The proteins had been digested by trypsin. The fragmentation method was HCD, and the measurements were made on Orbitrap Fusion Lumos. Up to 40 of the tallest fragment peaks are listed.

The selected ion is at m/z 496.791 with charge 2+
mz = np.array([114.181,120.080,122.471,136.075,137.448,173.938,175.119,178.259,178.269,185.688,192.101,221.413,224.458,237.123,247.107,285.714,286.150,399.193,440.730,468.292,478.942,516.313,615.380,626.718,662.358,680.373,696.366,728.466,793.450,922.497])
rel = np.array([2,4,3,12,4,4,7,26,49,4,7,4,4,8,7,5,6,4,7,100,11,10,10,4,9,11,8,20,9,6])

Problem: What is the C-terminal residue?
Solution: Arginine (R)

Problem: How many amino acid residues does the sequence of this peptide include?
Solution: Length: 8 residues.

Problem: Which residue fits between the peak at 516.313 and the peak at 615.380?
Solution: Gap: 99.067 | Match: valine (V) | Residue mass: 99.068

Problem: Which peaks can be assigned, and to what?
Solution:
136.08 → imm(Y)
175.12 → y1
237.12 → a2
247.11 → b2-H2O
516.31 → y4
615.38 → y5
728.47 → y6

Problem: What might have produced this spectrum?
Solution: YTLVDILR
Confidence: firm

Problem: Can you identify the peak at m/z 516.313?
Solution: Assignment for m/z 516.313: y4, i.e. the last 4 residues (DILR), charge 1+.

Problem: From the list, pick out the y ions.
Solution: y1, y4, y5 and y6.

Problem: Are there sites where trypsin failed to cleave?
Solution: None present.